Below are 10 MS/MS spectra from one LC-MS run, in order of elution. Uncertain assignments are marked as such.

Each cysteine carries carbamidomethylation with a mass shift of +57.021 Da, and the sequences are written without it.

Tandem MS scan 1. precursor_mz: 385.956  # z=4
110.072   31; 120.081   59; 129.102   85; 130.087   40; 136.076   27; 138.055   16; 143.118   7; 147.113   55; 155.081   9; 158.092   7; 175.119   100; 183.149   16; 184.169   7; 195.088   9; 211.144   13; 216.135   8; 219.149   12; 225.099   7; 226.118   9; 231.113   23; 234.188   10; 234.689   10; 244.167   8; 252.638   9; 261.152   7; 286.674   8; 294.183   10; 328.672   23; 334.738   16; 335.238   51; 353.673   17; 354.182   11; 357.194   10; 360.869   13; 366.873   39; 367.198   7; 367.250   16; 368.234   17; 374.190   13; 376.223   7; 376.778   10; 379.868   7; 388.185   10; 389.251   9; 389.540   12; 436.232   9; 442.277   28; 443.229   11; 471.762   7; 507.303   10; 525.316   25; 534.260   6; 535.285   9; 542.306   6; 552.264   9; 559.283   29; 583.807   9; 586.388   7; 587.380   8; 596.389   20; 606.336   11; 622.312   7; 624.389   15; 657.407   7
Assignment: none found

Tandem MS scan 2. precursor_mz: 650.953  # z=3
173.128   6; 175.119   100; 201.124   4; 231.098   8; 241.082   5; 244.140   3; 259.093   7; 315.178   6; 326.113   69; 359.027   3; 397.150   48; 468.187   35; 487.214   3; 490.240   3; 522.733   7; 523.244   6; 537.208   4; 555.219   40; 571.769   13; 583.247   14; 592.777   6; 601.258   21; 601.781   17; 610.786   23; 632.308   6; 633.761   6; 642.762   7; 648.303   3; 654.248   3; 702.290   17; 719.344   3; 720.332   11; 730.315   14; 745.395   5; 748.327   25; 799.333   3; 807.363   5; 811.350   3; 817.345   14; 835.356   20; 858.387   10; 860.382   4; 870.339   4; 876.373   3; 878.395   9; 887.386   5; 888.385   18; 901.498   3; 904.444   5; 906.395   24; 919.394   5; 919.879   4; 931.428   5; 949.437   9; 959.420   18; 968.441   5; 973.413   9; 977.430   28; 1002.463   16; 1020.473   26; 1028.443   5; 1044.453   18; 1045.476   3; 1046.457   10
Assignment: LSEGENSHEPSIM[+15.9949]EM[+15.9949]TK, uncertain, 40%
Fragment assignments: 173.13 -> a(2); 201.12 -> b(2); 654.25 -> y(5)-NH3; 811.35 -> y(14)++; 887.39 -> y(16)-CH4SO++; 904.44 -> y(8)-CH4SO; 919.39 -> y(16)++; 968.44 -> y(8)

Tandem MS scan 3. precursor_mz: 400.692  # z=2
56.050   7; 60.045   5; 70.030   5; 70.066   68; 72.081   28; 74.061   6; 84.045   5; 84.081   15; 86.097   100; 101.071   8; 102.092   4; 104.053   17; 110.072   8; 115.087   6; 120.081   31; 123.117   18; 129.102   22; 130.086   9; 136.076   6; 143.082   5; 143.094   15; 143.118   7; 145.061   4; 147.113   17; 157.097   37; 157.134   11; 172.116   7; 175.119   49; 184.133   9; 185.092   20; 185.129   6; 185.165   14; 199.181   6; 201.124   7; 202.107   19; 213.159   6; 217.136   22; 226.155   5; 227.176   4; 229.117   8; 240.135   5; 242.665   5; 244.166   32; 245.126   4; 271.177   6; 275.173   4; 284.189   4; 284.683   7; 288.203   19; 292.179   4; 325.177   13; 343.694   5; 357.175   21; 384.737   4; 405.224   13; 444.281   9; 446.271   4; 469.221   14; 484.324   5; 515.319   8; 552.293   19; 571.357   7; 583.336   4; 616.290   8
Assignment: no reliable match

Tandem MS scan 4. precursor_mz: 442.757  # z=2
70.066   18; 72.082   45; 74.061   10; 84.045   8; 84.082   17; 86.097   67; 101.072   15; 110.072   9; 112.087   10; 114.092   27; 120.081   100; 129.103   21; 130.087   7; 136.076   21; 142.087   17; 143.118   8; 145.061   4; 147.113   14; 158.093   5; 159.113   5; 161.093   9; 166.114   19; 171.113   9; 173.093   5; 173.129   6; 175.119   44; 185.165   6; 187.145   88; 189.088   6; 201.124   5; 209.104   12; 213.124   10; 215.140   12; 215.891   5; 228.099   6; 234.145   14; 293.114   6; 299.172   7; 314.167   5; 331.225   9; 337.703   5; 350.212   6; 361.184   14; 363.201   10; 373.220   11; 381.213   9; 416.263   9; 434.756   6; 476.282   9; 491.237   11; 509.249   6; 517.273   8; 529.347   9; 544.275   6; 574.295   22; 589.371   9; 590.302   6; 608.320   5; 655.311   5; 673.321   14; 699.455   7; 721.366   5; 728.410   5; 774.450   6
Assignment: none found
Some peaks fit a peptide that may have been co-isolated: AHGGVSVFGGVGER, charge 3, m/z 443.56; its peaks: 175.12 -> y(1); 209.10 -> b(2); 361.18 -> y(3); 509.25 -> b(6); 517.27 -> y(5); 574.30 -> y(6); 721.37 -> y(7)

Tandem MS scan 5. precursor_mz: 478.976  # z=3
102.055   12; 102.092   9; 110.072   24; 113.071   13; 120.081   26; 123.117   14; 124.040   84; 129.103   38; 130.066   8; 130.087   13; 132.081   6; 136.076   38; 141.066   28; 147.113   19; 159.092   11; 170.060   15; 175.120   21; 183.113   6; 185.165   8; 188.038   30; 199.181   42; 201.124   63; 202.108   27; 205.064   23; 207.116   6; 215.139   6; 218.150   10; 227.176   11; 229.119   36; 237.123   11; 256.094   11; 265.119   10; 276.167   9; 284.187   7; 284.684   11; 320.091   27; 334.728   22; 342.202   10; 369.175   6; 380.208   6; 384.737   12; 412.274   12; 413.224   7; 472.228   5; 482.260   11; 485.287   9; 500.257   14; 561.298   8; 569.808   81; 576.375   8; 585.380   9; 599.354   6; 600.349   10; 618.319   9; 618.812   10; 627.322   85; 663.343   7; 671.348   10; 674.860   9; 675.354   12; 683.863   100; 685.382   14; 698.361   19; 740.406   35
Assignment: no confident match

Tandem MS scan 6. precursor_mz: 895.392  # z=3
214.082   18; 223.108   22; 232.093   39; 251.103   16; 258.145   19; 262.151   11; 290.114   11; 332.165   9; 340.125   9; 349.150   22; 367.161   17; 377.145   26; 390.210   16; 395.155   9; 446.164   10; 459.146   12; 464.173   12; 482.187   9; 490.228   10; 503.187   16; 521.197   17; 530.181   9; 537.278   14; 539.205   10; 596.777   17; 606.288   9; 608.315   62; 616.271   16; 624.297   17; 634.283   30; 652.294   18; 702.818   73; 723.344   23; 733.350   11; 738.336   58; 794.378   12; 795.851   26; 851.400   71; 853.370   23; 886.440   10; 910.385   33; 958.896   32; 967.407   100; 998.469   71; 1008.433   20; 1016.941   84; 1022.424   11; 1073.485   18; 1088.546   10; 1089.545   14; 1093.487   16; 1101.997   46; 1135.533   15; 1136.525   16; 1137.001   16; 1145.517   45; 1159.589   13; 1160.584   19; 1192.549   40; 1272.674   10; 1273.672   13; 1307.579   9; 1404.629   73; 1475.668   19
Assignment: unknown

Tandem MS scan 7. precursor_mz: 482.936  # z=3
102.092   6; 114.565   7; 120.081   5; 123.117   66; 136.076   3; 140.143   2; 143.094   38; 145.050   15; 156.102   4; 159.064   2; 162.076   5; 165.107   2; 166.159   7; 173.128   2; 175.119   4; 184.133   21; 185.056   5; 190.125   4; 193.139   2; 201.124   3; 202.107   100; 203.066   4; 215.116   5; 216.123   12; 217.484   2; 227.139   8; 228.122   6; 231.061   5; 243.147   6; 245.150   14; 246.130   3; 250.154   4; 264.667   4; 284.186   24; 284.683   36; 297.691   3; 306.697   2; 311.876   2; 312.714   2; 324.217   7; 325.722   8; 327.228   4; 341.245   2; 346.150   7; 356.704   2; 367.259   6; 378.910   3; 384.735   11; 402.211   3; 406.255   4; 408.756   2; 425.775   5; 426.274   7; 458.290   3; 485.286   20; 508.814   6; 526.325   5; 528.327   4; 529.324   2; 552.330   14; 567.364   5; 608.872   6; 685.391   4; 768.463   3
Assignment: DDLSTVTLSALRR, probable, 90%
Fragment assignments: 175.12 -> y(1); 203.07 -> a(2); 231.06 -> b(2); 408.76 -> y(7)++; 458.29 -> y(8)++; 508.81 -> y(9)++; 552.33 -> y(10)++; 608.87 -> y(11)++

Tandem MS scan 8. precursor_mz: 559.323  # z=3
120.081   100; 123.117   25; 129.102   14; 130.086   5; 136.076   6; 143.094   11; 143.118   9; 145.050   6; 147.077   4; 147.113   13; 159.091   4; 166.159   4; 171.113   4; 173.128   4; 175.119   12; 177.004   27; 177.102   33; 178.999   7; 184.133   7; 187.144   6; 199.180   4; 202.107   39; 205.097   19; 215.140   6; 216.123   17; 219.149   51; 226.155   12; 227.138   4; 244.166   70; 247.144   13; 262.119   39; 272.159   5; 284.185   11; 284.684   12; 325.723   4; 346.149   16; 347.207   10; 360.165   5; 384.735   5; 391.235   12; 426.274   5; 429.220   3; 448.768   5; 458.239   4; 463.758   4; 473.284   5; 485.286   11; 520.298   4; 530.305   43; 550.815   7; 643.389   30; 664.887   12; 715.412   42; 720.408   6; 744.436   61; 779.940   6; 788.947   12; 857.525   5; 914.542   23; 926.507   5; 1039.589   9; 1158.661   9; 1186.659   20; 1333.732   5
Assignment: VFTGNRPSLSLLFPK, probable, 90%
Fragment assignments: 120.08 -> imm(F); 129.10 -> y(1)-H2O; 130.09 -> y(1)-NH3; 147.11 -> y(1); 219.15 -> a(2); 226.16 -> y(2)-H2O; 227.14 -> y(2)-NH3; 244.17 -> y(2); 247.14 -> b(2); 391.24 -> y(3); 429.22 -> int(TGNR); 664.89 -> y(12)++; 715.41 -> y(13)++; 779.94 -> y(14)-H2O++; 788.95 -> y(14)++

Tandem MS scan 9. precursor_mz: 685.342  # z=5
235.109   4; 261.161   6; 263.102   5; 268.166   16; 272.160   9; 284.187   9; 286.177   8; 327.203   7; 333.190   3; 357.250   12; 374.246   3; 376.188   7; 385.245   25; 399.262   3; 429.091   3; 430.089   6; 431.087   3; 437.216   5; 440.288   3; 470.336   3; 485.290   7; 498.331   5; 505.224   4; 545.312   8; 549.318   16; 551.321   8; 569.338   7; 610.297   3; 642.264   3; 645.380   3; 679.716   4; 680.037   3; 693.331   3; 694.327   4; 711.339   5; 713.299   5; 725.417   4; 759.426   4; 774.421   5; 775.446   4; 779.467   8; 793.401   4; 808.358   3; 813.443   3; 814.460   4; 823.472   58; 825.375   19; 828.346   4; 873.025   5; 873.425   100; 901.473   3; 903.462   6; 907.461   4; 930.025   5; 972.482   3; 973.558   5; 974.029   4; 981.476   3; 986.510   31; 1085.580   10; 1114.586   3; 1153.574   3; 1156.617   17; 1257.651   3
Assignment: unassigned
Some peaks fit a peptide that may have been co-isolated: ITAVIPYFGYAR, charge 2, m/z 685.88; its peaks: 286.18 -> b(3); 385.25 -> b(4); 498.33 -> b(5); 873.43 -> y(7); 986.51 -> y(8); 1085.58 -> y(9); 1156.62 -> y(10)

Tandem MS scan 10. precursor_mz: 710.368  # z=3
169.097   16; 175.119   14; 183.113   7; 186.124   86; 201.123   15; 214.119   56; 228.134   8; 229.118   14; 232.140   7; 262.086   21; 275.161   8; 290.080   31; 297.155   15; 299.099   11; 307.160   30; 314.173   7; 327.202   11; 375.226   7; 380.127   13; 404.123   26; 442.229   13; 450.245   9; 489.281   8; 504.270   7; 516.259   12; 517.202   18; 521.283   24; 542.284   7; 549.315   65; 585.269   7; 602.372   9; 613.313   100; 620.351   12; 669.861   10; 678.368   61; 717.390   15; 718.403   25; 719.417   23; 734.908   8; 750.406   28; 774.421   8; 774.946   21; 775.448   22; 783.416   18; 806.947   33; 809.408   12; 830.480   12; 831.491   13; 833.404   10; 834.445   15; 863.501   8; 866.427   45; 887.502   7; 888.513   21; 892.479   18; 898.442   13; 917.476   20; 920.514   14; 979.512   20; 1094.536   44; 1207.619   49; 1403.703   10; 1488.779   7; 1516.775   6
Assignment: unidentified

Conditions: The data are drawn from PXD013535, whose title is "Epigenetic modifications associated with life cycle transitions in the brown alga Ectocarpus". Sampled organism(s): Ectocarpus siliculosus. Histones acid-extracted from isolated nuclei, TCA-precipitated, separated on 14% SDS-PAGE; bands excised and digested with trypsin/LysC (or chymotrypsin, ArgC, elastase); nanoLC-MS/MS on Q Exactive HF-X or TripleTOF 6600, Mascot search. Sample details: strain: Ec32; material: histones from isolated nuclei; extract: acid-extracted histones, SDS-PAGE gel band, protease digest. Proteins were cut into peptides with trypsin. For these measurements the instrument was Q Exactive HF-X and fragmentation was done by HCD.